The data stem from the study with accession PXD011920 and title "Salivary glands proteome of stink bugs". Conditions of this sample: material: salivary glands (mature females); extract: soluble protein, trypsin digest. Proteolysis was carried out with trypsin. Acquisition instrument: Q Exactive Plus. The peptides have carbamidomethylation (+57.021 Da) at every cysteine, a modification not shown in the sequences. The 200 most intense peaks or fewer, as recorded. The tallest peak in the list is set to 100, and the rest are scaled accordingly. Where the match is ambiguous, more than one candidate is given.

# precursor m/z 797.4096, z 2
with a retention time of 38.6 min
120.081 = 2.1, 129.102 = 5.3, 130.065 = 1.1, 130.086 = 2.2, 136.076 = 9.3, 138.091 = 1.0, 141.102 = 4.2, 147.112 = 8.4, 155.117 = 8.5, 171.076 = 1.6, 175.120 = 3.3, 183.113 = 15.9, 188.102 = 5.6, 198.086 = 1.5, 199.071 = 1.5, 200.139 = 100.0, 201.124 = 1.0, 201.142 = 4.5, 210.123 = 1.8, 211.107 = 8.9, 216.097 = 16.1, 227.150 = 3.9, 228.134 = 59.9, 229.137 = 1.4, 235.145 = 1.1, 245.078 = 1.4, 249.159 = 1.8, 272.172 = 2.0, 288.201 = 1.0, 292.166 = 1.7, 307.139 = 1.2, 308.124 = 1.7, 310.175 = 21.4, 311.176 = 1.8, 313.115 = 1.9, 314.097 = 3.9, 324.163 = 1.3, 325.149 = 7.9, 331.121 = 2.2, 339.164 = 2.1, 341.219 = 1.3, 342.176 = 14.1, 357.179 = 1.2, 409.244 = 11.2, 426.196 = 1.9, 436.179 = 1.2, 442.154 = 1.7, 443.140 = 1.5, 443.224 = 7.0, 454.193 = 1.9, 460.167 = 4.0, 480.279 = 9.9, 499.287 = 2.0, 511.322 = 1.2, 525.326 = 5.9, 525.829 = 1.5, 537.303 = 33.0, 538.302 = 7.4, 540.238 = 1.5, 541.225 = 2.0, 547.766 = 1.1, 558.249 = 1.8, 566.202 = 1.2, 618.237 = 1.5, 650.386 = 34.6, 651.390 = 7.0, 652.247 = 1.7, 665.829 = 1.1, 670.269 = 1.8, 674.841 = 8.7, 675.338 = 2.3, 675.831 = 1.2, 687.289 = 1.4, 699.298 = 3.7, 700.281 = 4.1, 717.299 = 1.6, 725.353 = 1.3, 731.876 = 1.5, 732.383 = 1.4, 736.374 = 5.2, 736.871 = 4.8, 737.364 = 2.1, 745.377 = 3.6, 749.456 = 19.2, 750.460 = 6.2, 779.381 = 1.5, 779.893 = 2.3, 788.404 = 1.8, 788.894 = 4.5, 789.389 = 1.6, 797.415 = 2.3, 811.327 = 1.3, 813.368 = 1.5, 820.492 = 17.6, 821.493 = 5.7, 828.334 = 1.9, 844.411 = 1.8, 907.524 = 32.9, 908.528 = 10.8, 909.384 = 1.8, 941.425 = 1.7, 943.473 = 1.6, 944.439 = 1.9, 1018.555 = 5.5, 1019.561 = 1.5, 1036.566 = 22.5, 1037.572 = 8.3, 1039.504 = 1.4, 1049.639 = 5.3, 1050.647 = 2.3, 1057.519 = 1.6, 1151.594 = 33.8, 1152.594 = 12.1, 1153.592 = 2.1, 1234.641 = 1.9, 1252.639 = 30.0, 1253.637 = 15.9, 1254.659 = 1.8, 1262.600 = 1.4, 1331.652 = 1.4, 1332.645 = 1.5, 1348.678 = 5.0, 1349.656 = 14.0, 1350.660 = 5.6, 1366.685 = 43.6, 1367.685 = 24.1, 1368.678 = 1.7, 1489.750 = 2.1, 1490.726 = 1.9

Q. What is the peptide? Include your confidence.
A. NLNTDESAVLGAVYK
Probability correct: 99%

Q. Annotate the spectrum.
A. a2 200.139 | b2 228.134 | y13 1366.685 | y6 650.386 | y11 1151.594 | y5 537.303 | y9 907.524 | y12 1252.639 | y13 13C 1367.685 | y10 1036.566 | y2 310.175 | y7 749.456 | y8 820.492 | int(NT) 216.097 | y12 13C 1253.637 | b3 342.176 | y13-17 1349.656 | y11 13C 1152.594 | y3 409.244 | y9 13C 908.528 | y4 480.279 | Imm-Y 136.076 | b2-17 211.107 | y13-18^2 674.841 | y1 147.112 | y10 13C 1037.572 | b3-17 325.149 | y5 13C 538.302 | y6 13C 651.390 | b4 443.224 | y7 13C 750.460 | y8 13C 821.493 | y13-17 13C 1350.660 | int(NT-28) 188.102 | y10-18 1018.555 | y1-18 129.102 | y13-18 1348.678 | a2 13C 201.142 | precursor-17^2 788.894 | int(NTDE) 460.167 | y13-18^2 13C 675.338 | y1-17 130.086 | y11 13C2 1153.592 | b5-17 541.225 | b4-17 426.196 | b8-17 828.334 | b9 944.439 | y12-18 1234.641 | b2-18 210.123 | y2 13C 311.176 | b6-17 670.269 | precursor-18^2 788.404 | b5 558.249 | y13 13C2 1368.678 | y2-18 292.166 | b10 1057.519 | precursor-17^2 13C 789.389 | y10-18 13C 1019.561 | b5-18 540.238 | y14-17^2 731.876 | int(NT-18) 198.086 | b10-18 1039.504 | b6 687.289 | int(DE) 245.078 | y14-17^2 13C 732.383 | b2 13C 229.137 | int(AVLG) 341.219 | b3-18 324.163

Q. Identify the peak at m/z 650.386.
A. For m/z 650.386, the assignment is y6: the last 6 residues (LGAVYK), charge 1+.

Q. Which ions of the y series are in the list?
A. y1, y2, y3, y4, y5, y6, y7, y8, y9, y10, y11, y12 and y13.